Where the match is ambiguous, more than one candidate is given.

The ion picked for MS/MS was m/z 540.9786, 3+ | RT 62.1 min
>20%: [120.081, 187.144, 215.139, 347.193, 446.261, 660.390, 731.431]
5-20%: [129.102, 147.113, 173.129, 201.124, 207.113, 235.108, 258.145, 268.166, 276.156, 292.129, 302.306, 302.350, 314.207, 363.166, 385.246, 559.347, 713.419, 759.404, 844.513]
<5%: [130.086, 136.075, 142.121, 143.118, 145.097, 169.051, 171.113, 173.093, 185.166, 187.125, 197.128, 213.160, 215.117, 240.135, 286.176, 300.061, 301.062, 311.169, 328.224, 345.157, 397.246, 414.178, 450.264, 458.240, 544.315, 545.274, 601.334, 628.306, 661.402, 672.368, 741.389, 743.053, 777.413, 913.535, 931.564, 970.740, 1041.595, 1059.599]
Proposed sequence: TLLSFGASIATLVAEK - 99%
Elemental formula: C74H125N17O23 | Calculated mass: 1619.9134 Da | Precursor error: +0.3 ppm | Cleavages seen: 11 of 15 | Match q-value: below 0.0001 | Order not fixed by the main ion series: T1-L2, S4-F5, G6-S8
Explained peaks: 120.081 imm(F), 129.102 y1-H2O, 130.086 y1-NH3, 143.118 internal VA-CO, 145.097 internal AT-CO, 147.113 y1, 171.113 internal VA, 173.093 internal AT, 173.129 internal LS-CO, 185.166 internal LV-CO, 187.144 a2, 197.128 b2-H2O, 201.124 internal LS, 207.113 internal SF-CO, 213.160 internal LV, 215.117 y4-NH3²⁺, 215.139 b2, 235.108 internal SF, 258.145 y2-H2O, 268.166 internal IAT-H2O, 276.156 y2, 286.176 internal IAT, 292.129 internal SFG, 314.207 internal LLS, 328.224 b3, 347.193 y3, 363.166 internal SFGA, 385.246 internal ATLV, 397.246 b4-H2O, 446.261 y4, 544.315 b5-H2O, 559.347 y5, 601.334 b6-H2O, 660.390 y6, 672.368 b7-H2O, 713.419 y7-H2O, 731.431 y7, 759.404 b8-H2O, 777.413 b8, 844.513 y8, 913.535 y9-H2O, 1041.595 y11-H2O, 1059.599 y11

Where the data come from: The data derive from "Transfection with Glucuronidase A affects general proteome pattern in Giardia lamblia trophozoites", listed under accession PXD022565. Biological source: Giardia duodenalis assemblage B. Experimental condition: strain: WBC6; material: trophozoites; genotype: wild type (untransfected); medium: modified TYI-S-33. Digest: trypsin. The peptide ions were fragmented by HCD; the mass spectrometer was Q Exactive HF.